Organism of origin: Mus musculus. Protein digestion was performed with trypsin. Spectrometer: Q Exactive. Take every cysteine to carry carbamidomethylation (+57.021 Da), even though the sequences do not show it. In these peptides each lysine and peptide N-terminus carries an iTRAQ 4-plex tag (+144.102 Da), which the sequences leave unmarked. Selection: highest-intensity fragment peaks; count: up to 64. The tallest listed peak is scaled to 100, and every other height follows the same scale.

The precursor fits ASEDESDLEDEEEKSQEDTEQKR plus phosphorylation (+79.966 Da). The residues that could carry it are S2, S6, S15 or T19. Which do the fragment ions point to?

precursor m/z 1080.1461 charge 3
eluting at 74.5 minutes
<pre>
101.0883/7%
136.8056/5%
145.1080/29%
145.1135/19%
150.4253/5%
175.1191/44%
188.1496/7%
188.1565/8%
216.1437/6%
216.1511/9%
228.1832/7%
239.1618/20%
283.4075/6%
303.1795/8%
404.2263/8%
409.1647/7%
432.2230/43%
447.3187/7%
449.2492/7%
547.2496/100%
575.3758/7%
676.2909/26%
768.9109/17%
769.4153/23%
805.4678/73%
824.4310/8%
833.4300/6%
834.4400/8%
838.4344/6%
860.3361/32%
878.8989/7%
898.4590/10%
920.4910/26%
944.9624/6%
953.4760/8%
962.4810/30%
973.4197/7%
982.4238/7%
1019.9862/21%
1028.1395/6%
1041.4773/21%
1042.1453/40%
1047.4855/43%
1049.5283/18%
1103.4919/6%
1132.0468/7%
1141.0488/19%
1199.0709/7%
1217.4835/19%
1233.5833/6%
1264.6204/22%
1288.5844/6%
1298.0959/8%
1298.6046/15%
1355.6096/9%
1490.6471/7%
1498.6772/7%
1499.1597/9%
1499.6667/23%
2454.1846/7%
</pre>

When tested against b3+ at 432.2230, b4+ at 547.2496 and b5+ at 676.2909, the placement at S6 holds and the placement at S2 does not. Looking at y13++ at 962.4810, y14++ at 1019.9862 and y9+ at 1264.6204, the match is with S6, not with S15. Placement on S6 fits y5+ at 805.4678, y6+ at 920.4910 and y13++ at 962.4810; placement on T19 does not. It sits on S6: ASEDES(+79.97)DLEDEEEKSQEDTEQKR.

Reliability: 99%
Peak identities:
175.1191	y1+
447.3187	y2+
575.3758	y3+
805.4678	y5+
920.4910	y6+
1049.5283	y7+
1264.6204	y9+
768.9109	y10++
833.4300	y11++
962.4810	y13++
1019.9862	y14++
1141.0488	y16++
216.1437	b1+
303.1795	b2+
432.2230	b3+
547.2496	b4+
676.2909	b5+
1217.4835	b18++
824.4310	y11-H2O++
953.4760	y13-H2O++
1132.0468	y16-H2O++
860.3361	b7-H3PO4+
973.4197	b8-H3PO4+
982.4238	b15-H3PO4++
188.1496	a1+
404.2263	a3+
1047.4855	prec-H3PO4+++
145.1080	whole tag
769.4153	y10++ iso1